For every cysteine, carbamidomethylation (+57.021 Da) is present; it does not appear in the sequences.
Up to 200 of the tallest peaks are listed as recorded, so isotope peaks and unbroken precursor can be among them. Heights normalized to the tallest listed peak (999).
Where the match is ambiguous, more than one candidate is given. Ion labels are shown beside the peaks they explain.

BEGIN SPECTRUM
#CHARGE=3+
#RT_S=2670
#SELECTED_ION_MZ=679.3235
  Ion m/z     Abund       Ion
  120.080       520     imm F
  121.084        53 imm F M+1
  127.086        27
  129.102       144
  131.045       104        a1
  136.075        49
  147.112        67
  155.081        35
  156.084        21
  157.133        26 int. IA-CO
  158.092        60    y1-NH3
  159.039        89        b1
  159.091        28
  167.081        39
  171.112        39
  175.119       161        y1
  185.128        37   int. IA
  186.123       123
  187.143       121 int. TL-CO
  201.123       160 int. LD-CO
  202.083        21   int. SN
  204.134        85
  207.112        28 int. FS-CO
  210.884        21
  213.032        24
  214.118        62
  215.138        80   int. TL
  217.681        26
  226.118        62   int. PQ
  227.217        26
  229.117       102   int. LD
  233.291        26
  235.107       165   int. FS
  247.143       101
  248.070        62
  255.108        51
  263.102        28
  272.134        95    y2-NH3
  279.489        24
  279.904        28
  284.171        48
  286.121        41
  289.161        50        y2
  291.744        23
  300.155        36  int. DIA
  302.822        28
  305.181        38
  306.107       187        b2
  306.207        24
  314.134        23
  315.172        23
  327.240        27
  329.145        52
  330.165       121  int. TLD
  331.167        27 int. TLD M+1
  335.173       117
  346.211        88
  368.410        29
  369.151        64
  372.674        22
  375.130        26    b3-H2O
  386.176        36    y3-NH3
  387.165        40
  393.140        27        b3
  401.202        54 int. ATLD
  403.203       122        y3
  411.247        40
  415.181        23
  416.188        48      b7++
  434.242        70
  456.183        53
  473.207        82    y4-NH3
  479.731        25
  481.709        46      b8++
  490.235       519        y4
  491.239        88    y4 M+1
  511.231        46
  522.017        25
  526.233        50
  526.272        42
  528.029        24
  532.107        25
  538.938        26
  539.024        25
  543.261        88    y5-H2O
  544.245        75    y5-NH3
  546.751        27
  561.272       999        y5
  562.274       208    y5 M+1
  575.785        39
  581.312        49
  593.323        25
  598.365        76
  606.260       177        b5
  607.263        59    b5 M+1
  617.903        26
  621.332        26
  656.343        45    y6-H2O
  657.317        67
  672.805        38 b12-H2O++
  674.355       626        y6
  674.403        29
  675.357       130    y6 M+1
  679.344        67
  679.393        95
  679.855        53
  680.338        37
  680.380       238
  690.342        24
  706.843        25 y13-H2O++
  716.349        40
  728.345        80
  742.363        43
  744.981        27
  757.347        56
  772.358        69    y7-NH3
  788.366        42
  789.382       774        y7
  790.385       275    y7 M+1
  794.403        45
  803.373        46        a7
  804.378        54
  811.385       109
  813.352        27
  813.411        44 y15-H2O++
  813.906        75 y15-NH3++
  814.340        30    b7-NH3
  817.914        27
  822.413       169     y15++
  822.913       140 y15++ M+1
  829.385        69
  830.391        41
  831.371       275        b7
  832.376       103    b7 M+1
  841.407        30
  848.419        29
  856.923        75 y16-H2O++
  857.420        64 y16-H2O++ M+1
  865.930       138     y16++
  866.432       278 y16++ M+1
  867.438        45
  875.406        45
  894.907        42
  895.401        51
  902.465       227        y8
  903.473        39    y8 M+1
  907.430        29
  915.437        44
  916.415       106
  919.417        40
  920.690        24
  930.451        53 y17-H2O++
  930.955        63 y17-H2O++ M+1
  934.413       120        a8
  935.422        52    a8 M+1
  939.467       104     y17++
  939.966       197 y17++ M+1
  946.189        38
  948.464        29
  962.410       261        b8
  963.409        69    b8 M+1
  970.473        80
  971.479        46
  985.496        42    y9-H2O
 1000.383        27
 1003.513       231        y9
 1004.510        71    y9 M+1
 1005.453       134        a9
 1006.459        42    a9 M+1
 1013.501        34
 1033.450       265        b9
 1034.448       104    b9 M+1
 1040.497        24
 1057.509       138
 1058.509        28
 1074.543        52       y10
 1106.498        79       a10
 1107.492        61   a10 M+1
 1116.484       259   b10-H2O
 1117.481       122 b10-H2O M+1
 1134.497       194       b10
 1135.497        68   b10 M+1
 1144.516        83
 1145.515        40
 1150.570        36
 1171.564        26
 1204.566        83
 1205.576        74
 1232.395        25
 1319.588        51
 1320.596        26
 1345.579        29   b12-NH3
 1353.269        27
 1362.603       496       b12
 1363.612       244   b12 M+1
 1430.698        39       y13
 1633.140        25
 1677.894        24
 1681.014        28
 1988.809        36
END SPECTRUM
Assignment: [Carbamyl]-DFSGRPQMATLDIASNNR
How sure: 99%
Chemical formula: C83H134N28O30S | Calculated mass: 2034.9541 Da | Error: -2.7 ppm | Intensity explained: 69% | Taxon: Homo sapiens

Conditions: Sampled organism(s): Homo sapiens. Experimental condition: clinical group: histologically normal; time: fetal; material: testis; extract: basic reversed-phase peptide fractionation; method: basic reversed-phase fractionation, LTQ Orbitrap Elite; fraction: 04. Proteolysis: trypsin. Note that fragmentation was by HCD.